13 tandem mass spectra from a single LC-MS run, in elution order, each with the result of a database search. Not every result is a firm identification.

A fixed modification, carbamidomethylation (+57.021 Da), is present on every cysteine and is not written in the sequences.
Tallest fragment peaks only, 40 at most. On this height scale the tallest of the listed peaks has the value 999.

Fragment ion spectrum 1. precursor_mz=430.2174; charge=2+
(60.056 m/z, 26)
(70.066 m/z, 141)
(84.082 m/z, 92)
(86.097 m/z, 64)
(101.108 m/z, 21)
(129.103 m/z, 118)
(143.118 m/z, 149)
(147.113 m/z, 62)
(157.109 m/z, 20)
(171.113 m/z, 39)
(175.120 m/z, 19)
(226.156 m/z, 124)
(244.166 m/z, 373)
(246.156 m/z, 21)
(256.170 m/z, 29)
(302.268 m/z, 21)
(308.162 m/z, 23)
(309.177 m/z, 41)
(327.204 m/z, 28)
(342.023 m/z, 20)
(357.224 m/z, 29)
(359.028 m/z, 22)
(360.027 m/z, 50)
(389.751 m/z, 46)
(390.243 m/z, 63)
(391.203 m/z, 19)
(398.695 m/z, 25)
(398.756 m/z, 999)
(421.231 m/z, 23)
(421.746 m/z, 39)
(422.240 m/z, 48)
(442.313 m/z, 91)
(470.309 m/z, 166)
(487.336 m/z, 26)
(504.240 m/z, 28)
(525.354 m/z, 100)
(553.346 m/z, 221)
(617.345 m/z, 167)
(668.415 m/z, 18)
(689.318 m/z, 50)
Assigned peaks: 175.12 (y1 +R); 246.16 (y2 +A); 504.24 (y4 +EE); 689.32 (y6 +GQ); 171.11 (b2 +GL); 157.11 (y1-18); 143.12 (a2); 86.10 (imm. L/I)
Proposed sequence: GLGQEEAR [90%]
Probable co-eluting peptide: RVTIM[Oxidation]PK/2 at m/z 430.76, with 147.11 (y1); 244.17 (y2); 357.22 (b3); 391.20 (y3); 470.31 (b4); 617.35 (b5)

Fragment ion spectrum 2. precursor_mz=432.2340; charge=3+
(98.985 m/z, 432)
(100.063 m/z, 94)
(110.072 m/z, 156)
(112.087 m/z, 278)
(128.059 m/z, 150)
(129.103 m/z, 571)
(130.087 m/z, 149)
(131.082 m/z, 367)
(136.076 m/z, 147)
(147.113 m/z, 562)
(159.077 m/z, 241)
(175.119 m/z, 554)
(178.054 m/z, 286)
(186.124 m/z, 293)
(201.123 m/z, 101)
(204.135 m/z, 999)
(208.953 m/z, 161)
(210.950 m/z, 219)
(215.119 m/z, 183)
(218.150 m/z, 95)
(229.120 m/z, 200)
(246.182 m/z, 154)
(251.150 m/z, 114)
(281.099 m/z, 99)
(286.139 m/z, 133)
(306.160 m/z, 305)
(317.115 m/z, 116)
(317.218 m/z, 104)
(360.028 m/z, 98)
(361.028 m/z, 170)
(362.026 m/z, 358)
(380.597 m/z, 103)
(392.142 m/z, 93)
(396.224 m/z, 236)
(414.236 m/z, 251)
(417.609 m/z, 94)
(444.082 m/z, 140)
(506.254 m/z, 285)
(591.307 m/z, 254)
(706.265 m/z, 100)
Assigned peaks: 147.11 (y1 +K); 218.15 (y2 +A); 506.25 (y9^2); 591.31 (y11^2 +GI); 129.10 (y1-18); 130.09 (y1-17); 201.12 (y2-17); 110.07 (imm. H); 112.09 (imm. R-17)
Proposed sequence: LGIHEDAANRAK [90%]

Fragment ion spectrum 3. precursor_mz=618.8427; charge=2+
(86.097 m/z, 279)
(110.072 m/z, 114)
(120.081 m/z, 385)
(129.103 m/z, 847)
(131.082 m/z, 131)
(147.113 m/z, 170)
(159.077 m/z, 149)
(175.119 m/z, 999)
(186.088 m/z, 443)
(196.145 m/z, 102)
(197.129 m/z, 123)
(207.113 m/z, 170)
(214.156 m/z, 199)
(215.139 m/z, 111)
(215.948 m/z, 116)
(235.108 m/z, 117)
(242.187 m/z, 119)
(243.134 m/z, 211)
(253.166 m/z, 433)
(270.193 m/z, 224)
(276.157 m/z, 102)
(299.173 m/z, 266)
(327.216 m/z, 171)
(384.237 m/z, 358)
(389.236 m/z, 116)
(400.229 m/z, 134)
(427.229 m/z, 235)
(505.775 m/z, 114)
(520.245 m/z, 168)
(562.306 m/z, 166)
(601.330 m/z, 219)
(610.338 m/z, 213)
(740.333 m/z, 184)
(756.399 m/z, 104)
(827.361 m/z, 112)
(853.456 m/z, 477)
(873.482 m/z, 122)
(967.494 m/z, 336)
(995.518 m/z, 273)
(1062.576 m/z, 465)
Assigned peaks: 175.12 (y1 +R); 756.40 (y7); 853.46 (y8 +P); 427.23 (y8^2); 967.49 (y9 +N); 562.31 (y10^2 +R); 270.19 (b2 +IR); 384.24 (b3 +N); 1062.58 (b10); 253.17 (b2-17); 610.34 (prec-17^2); 86.10 (imm. L/I)
Proposed sequence: IRNPPQAAVDR [95%]

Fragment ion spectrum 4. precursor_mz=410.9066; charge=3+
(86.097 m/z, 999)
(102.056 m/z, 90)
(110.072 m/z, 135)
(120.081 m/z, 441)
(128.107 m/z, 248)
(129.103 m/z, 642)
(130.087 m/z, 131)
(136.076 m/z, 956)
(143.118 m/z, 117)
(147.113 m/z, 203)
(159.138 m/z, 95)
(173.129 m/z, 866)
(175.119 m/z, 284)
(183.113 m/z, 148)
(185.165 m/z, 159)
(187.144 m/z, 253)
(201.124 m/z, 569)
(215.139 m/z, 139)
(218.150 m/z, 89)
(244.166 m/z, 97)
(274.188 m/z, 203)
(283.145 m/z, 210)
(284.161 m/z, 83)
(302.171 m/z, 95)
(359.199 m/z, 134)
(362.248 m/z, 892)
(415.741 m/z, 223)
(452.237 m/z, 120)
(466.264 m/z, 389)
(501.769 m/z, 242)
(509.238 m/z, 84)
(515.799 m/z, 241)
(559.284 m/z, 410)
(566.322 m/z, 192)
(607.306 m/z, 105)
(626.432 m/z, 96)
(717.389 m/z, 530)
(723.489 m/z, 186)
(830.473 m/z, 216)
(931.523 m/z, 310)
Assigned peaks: 175.12 (y1 +R); 274.19 (y2 +V); 717.39 (y6); 359.20 (y6^2); 830.47 (y7 +I); 415.74 (y7^2); 931.52 (y8 +T); 466.26 (y8^2); 515.80 (y9^2 +V); 566.32 (y10^2 +T); 201.12 (b2 +VT); 183.11 (b2-18); 173.13 (a2); 187.14 (int TI-28); 215.14 (int TI); 284.16 (int TVT-18); 302.17 (int TVT); 86.10 (imm. L/I); 102.06 (imm. E)
Proposed sequence: VTVTIGEKEVR [99%]

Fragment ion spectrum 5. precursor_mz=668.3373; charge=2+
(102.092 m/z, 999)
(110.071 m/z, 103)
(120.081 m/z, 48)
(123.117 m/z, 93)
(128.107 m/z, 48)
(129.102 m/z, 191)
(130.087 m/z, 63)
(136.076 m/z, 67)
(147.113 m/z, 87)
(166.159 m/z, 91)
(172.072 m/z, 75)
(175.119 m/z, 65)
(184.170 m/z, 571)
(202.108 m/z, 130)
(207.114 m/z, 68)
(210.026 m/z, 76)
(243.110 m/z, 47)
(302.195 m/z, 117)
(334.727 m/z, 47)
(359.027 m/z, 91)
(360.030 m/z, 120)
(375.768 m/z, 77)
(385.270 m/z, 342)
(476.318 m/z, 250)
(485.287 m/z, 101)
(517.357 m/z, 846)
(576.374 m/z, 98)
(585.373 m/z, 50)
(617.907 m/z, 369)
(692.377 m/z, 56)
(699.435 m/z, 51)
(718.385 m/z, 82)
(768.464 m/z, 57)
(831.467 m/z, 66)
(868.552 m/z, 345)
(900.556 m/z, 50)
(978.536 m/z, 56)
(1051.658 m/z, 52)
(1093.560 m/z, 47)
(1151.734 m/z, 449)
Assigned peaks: 147.11 (y1 +K); 718.39 (y6); 831.47 (y7 +L); 978.54 (y8 +F); 1093.56 (y9 +D); 172.07 (b2 +NG); 243.11 (b3 +A); 129.10 (y1-18); 130.09 (y1-17); 120.08 (imm. F)
Proposed sequence: NGADFLTARENK [90%]

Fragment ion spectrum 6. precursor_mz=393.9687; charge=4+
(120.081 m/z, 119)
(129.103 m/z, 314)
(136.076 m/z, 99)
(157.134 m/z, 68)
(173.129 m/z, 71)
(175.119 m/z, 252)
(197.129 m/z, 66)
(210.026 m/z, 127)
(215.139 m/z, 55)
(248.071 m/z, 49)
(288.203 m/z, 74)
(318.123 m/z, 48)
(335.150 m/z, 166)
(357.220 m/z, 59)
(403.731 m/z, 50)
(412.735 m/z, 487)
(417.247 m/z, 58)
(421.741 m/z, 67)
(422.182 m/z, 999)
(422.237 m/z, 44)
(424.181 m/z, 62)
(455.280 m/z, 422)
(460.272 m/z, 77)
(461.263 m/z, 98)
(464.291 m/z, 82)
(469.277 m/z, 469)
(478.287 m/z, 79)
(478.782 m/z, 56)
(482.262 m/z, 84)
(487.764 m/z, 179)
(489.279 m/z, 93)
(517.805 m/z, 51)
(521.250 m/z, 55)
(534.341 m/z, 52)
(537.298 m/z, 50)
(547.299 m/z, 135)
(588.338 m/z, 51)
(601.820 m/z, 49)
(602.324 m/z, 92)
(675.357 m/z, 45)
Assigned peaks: 175.12 (y1 +R); 335.15 (y2 +C); 422.18 (y3 +S); 521.25 (y4 +V); 487.76 (y8^2); 537.30 (y9^2 +V); 601.82 (y10^2 +E); 421.74 (b7^2); 478.29 (b8^2 +L); 318.12 (y2-17); 482.26 (b4-18); 412.74 (b7-18^2); 469.28 (b8-18^2); 517.81 (b9-18^2); 215.14 (a2); 197.13 (int PV); 248.07 (int SC)
Proposed sequence: ELKEVSRLPVSCR [99%]

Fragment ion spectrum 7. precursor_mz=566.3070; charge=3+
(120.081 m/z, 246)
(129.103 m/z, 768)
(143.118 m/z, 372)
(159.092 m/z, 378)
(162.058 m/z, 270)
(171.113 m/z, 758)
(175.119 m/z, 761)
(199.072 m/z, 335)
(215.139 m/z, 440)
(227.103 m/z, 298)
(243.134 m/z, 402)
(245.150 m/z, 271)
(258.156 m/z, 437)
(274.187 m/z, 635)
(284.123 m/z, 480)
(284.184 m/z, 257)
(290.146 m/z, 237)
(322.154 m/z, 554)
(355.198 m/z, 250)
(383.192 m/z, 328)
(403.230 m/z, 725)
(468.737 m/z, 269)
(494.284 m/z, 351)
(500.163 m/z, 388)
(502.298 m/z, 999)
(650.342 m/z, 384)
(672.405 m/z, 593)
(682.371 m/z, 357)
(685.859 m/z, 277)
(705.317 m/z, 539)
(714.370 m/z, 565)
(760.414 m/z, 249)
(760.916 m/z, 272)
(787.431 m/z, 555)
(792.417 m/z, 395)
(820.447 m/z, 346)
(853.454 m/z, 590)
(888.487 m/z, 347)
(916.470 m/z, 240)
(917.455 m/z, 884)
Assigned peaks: 175.12 (y1 +R); 322.15 (y2 +M[Oxidation]); 917.46 (y8); 685.86 (y12^2); 714.37 (y13^2 +G); 792.42 (y15^2 +GV); 171.11 (b2 +IG); 258.16 (y2-64); 853.45 (y8-64); 682.37 (y13-64^2); 760.41 (y15-64^2); 143.12 (a2); 284.12 (int GPE); 383.19 (int VGPE); 760.92 (y15-64^2 M+1)
Proposed sequence: IGVGPEVKPANVVDM[Oxidation]R [90%]

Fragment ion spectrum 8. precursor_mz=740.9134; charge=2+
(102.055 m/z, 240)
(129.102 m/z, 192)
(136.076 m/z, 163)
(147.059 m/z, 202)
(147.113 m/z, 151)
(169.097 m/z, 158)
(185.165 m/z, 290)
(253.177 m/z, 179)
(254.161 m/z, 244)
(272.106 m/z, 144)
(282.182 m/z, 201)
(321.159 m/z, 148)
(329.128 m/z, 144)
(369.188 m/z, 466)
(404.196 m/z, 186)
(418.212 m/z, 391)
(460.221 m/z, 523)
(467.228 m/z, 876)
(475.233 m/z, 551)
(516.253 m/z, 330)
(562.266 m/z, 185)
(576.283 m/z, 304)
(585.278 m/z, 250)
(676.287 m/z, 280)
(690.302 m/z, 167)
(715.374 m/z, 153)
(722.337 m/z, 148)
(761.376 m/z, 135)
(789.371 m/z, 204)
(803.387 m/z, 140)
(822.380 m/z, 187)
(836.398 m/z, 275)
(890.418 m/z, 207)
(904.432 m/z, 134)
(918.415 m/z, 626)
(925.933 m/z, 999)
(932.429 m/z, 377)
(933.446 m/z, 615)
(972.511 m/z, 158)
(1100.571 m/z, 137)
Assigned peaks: 715.37 (y6); 972.51 (y9 +SGL); 1100.57 (y10 +Q); 169.10 (b2 +AP); 282.18 (b3 +L)
Proposed sequence: APLVQSGLPNDTLR [90%]

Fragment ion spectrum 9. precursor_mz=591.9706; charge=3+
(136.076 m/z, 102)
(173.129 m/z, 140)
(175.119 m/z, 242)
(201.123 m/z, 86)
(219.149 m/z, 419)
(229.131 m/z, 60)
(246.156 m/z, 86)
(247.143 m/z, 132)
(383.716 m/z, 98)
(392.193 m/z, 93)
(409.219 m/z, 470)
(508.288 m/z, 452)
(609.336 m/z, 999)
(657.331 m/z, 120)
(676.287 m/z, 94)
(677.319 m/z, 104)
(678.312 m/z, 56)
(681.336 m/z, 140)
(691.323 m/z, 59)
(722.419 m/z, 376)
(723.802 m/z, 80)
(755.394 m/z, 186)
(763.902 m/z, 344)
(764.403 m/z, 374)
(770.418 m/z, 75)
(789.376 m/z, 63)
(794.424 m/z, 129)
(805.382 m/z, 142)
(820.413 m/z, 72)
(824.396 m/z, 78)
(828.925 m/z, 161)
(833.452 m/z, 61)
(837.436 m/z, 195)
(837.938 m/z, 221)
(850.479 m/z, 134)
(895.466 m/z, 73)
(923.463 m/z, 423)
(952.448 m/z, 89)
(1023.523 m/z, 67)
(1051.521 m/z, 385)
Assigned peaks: 820.41 (y6); 657.33 (b6); 770.42 (b7 +L); 805.38 (b14-18^2)
Proposed sequence: NTGRVELPSWCDLVK [60%]
Probable co-eluting peptide: VFYRDIEQLTVYAR/3 at m/z 591.65, with 175.12 (y1); 246.16 (y2); 247.14 (b2); 409.22 (y3); 508.29 (y4); 609.34 (y5); 681.34 (b5); 722.42 (y6); 794.42 (b6); 850.48 (y7); 923.46 (b7); 1051.52 (b8)

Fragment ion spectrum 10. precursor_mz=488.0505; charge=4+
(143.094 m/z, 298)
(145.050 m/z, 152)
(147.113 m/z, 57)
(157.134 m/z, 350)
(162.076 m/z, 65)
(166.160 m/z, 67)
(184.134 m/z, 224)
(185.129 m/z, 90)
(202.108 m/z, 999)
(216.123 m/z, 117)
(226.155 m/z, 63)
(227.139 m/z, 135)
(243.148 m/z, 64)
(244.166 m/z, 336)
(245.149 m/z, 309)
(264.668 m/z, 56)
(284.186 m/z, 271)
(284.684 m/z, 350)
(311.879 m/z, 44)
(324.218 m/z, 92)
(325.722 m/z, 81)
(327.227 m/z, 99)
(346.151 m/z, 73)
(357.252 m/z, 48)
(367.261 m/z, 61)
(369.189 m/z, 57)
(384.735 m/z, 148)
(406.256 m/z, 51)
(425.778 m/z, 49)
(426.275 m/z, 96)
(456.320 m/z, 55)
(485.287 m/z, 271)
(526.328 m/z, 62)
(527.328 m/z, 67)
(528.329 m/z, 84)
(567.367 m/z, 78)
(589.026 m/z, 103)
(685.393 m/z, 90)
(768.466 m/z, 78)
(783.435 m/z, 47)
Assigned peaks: 147.11 (y1 +K); 244.17 (y2 +P); 357.25 (y3 +L); 456.32 (y4 +V); 589.03 (y16^3); 185.13 (b2 +AI); 226.16 (y2-18); 227.14 (y2-17); 157.13 (a2)
Proposed sequence: AIADKVQQLKDALVVLPK [90%]

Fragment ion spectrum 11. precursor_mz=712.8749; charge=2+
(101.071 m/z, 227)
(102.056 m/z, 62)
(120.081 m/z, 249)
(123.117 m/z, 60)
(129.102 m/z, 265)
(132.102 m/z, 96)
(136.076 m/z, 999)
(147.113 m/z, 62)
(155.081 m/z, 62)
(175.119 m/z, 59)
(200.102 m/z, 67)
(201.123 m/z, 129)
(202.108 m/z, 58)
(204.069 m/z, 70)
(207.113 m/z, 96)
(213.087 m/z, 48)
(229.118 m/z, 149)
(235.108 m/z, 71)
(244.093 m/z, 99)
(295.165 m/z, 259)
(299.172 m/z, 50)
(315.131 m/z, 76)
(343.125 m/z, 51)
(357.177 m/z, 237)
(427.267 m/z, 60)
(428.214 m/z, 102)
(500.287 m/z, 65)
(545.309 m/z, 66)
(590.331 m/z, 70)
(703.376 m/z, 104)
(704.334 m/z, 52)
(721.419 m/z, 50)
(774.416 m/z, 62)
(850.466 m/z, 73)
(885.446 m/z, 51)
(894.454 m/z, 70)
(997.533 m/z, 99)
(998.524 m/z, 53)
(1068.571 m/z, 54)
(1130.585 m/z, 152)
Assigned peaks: 132.10 (y1 +L); 295.17 (y2 +Y); 721.42 (y6); 850.47 (y7 +E); 997.53 (y8 +F); 1068.57 (y9 +A); 229.12 (b2 +LD); 357.18 (b3 +Q); 428.21 (b4 +A); 1130.59 (b10); 201.12 (a2); 200.10 (int QA); 207.11 (int AY-28); 235.11 (int AY); 244.09 (int DQ); 299.17 (int LNA); 315.13 (int DQA); 427.27 (int KLNA); 101.07 (imm. Q); 102.06 (imm. E); 120.08 (imm. F); 136.08 (imm. Y)
Proposed sequence: LDQAFEKLNAYL [99%]

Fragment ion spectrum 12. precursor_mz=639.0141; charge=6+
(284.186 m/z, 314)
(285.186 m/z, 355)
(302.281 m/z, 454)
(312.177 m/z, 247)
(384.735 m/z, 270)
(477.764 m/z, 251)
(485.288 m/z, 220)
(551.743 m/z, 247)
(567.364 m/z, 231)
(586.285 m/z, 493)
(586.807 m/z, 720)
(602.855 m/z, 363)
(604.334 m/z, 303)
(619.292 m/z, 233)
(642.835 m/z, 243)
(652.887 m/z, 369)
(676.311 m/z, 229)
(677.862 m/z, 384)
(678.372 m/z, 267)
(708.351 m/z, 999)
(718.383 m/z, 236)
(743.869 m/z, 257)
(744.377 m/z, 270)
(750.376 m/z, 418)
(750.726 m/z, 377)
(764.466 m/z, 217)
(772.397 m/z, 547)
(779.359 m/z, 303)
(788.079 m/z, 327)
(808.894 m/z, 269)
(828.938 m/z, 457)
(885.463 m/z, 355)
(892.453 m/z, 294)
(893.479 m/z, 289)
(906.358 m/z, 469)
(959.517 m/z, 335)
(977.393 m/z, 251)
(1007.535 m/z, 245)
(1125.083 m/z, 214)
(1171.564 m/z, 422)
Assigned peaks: 586.81 (y9^2); 708.35 (y11^2 +NE); 772.40 (y12^2 +K); 828.94 (y13^2 +L); 1125.08 (y19^2); 788.08 (y20^3 +I); 604.33 (b10^2); 677.86 (b11^2 +F)
Proposed sequence: LNQLKPVNYHFIIGSSTFLLKNEPLEEMLRER [90%]

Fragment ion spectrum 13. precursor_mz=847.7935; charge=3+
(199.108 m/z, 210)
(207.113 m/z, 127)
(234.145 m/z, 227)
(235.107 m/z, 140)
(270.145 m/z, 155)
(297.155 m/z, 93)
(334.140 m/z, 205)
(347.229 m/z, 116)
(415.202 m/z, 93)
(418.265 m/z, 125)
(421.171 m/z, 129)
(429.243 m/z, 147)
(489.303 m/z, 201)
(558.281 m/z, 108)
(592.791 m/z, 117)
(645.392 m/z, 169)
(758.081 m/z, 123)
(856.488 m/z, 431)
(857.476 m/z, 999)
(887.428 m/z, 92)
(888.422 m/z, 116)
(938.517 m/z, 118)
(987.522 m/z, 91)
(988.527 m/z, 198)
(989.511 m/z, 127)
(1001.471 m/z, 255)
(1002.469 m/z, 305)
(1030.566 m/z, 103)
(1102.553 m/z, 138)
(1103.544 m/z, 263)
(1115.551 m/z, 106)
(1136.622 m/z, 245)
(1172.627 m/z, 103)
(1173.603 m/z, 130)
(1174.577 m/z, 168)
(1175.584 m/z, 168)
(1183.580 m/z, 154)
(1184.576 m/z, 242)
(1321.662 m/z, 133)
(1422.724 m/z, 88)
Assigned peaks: 1030.57 (y9); 1422.72 (y12 +TQY); 938.52 (y16^2); 1136.62 (y20^2); 758.08 (y20^3); 199.11 (b2 +TP); 270.15 (b3 +A)
Proposed sequence: TPAPEAVVQLLTQYGKTQQALER [90%]

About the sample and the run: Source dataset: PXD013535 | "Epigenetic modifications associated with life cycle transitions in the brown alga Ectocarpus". Organism: Ectocarpus siliculosus. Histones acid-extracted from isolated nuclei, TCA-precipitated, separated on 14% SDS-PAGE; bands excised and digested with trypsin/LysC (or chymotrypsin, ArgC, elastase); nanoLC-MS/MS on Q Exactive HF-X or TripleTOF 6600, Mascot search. Conditions of this sample: strain: Ec32; material: histones from isolated nuclei; extract: acid-extracted histones, SDS-PAGE gel band, protease digest. Digestion of the proteins employed trypsin. Mass spectrometer Q Exactive HF-X, fragmentation HCD.